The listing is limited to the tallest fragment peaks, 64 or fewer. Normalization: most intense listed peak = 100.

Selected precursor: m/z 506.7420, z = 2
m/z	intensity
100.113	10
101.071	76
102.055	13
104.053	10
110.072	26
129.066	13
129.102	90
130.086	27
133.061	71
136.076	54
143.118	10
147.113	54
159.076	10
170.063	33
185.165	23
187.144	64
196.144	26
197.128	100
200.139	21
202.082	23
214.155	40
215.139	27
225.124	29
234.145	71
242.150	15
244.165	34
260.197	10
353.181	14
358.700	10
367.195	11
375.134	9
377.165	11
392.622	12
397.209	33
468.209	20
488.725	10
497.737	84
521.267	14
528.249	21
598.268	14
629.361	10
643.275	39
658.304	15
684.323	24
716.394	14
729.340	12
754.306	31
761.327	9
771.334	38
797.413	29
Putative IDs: {"QLQDMYSK": "firm"}
Modified residues: none
Molecular formula: C43H69N11O15S
Source protein: Potassium voltage-gated channel subfamily B member 1 (Kcnb1, Q03717)
Protein positions: 528-535
Neutral mass: 1011.469 Da
Termini: one end was not made by the enzyme
Stretches of unproven order: Q1-L2
What each peak is: y1 (147.113), y2 (234.145), y3 (397.209), y4 (528.249), y5 (643.275), y6 (771.334), b2 (242.150), y1-H2O (129.102), y1-NH3 (130.086), y6-NH3 (754.306), y6-H2O^2 (377.165), b2-NH3 (225.124), b3-NH3 (353.181), b4-NH3 (468.209), b5-H2O (598.268), b6-H2O (761.327), a1 (101.071), a2 (214.155), precursor-H2O^2 (497.737), internal-QDM (375.134), imm. M (104.053), imm. Y (136.076)

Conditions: The origin of the sample is Mus musculus. Conditions of this sample: material: brain. The peptides come from proteins digested with trypsin. What were the spectra measured on? Q Exactive.